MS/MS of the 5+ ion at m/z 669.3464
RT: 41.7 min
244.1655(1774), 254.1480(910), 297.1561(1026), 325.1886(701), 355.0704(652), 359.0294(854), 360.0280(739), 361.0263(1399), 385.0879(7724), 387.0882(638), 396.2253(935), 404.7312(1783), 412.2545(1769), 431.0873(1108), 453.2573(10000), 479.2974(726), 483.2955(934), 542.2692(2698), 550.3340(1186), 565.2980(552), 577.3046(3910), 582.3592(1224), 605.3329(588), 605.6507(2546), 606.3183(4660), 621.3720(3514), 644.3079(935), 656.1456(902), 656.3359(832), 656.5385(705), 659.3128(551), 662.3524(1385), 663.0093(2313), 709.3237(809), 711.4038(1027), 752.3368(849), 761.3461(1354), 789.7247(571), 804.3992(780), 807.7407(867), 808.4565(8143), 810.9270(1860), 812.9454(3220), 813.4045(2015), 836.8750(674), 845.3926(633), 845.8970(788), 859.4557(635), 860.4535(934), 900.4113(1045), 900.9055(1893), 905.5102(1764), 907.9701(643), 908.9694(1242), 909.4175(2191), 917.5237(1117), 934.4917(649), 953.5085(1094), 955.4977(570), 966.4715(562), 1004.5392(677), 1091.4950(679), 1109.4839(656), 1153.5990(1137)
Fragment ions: 244.1655 [y2 +PK]; 412.2545 [y4 +PA]; 483.2955 [y5 +A]; 582.3592 [y6 +V]; 711.4038 [y7 +E]; 808.4565 [y8 +P]; 404.7312 [y8²⁺]; 905.5102 [y9 +P]; 453.2573 [y9²⁺]; 1109.4839 [b9]; 761.3461 [b13²⁺]; 845.3926 [b15²⁺ +PA]; 909.4175 [b16²⁺ +Q]; 789.7247 [b22³⁺]; 813.4045 [b23³⁺ +A]; 709.3237 [b12-NH3²⁺]; 752.3368 [b13-H2O²⁺]; 836.8750 [b15-NH3²⁺]; 900.4113 [b16-H2O²⁺]; 900.9055 [b16-NH3²⁺]; 254.1480 [int. PGV]; 297.1561 [int. PAQ]; 325.1886 [int. PGVA]; 396.2253 [int. PGVAA]; 479.2974 [int. PKPGV]; 550.3340 [int. PKPGVA]; 565.2980 [int. PEVAPA]; 845.8970 [b15²⁺ 13C]
Top hit: QEQHEEEKAPEVSPAQPKPGVAAPPEVAPAPK - 0.90
Elemental formula: C147H232N40O49; Matched intensity: 46%; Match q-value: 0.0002; Protein's organism: Mus musculus; Order taken from the database: Q1-A9, P10-S13, P14-A15, P17-A22, P29-A30, P31-K32

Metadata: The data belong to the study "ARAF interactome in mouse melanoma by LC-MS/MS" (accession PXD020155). The sample was taken from Mus musculus. Conditions of this sample: strain: NRAS-mutated mouse melanoma cells; material: cultured melanoma cells; medium: HAM F-12 with 10% fetal bovine serum; extract: anti-ARAF immunoprecipitation, on-bead tryptic digest. Digest: trypsin. Measured on Q Exactive HF-X (HCD).